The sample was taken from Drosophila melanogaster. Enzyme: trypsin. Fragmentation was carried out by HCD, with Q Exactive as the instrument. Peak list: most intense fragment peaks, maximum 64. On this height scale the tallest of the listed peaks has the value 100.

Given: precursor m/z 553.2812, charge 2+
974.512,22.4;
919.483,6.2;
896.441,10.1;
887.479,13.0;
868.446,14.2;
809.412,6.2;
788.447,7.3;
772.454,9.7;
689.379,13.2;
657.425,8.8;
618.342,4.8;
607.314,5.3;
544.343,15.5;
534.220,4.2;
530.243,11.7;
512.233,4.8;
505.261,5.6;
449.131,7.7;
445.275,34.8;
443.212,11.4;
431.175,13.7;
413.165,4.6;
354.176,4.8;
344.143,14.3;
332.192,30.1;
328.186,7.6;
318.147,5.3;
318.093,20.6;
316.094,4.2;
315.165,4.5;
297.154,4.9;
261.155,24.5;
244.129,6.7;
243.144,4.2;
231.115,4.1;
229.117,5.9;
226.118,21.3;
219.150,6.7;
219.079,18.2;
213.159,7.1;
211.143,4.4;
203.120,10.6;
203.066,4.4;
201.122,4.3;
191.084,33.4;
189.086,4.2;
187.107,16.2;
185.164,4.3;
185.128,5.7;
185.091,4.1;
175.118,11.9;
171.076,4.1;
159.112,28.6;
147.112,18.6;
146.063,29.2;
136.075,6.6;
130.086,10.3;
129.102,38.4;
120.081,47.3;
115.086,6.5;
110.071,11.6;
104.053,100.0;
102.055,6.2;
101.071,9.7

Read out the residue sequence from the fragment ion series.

With m/z 553.2812 and charge 2+, the precursor has a neutral mass of 1104.548 Da.

The y series goes from the C-terminus, and its starting value is water plus a proton (19.018):
y1 147.112: +128.094 = K
y2 261.155: +114.043 = N
y3 332.192: +71.037 = A
y4 445.275: +113.083 = L/I
y5 544.343: +99.068 = V
y6 657.425: +113.082 = L/I
y7 772.454: +115.029 = D
y8 887.479: +115.025 = D
y9 974.512: +87.033 = S
What is left from the last y ion to MH+: 131.04 = M

b ions: N-terminus first, starting mass one proton (1.007):
b2 219.079: +218.072 = maybe A + M(+15.99), or M + S; order not shown
b4 449.131: +230.052 = a gap consistent with D + D

Answer: the peptide is MSDDLVLANK, with calculated mass 1104.549 Da. These steps cannot tell L from I.

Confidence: 99%
Fragment ions:
imm M 104.053
y1-H2O 129.102
y4 445.275
a2 191.084
y3 332.192
y2 261.155
y9 974.512
internal-SDD 318.093
y1 147.112
b2 219.079
y5 544.343
internal-DDL 344.143
internal-SDDL 431.175
y8 887.479
internal-DDLV 443.212
y1-NH3 130.086
y7 772.454
y6 657.425
b4 449.131
internal-DLV 328.186
internal-LV 213.159
y2-NH3 244.129
internal-DL 229.117
internal-LA 185.128
y3-NH3 315.165
internal-SD 203.066
internal-DL-CO 201.122
internal-LV-CO 185.164
b3-H2O 316.094
y2-H2O 243.144